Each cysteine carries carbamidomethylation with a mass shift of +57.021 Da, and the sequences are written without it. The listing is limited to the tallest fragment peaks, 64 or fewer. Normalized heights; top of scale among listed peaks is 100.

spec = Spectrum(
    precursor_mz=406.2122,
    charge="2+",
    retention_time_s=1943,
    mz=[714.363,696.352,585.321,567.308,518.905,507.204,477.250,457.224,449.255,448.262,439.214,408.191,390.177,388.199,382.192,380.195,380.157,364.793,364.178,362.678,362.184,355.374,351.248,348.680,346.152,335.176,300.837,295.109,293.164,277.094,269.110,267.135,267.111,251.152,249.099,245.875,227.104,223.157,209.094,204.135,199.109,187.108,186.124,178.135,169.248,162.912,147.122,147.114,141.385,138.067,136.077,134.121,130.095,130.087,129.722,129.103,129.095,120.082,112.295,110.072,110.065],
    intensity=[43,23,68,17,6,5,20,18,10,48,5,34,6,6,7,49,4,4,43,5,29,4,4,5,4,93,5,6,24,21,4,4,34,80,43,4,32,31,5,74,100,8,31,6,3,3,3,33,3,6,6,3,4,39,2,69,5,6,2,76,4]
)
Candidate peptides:
1. PEHLMGK (confidence 0.99)
Mods: none | Theoretical neutral mass: 810.4058 Da | Mass error: +5.0 ppm | Bonds covered: 6 of 6 | Source protein: Lysine-specific demethylase 3B (KDM3B, Q7LBC6) | Species: Homo sapiens | Residues whose order the peaks leave open: none
Ion assignments:
ion	m/z
a2	199.109
y3	335.176
int. HL	251.152
imm H	110.072
y2	204.135
y1-H2O	129.103
y5	585.321
int. EHL	380.195
y4	448.262
y6	714.363
int. EH-H2O	249.099
y1-NH3	130.087
int. EH	267.111
y1	147.114
b2	227.104
y2-H2O	186.124
int. HL-CO	223.157
int. EHL-H2O	362.184
y5²⁺	293.164
y6-H2O	696.352
b4	477.250
a4	449.255
y2-NH3	187.108
int. HLM	382.192
y6-H2O²⁺	348.680
int. HLMG	439.214
b2-H2O	209.094
b3-H2O	346.152

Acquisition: Sample species: Homo sapiens. Precursor fragmentation: HCD.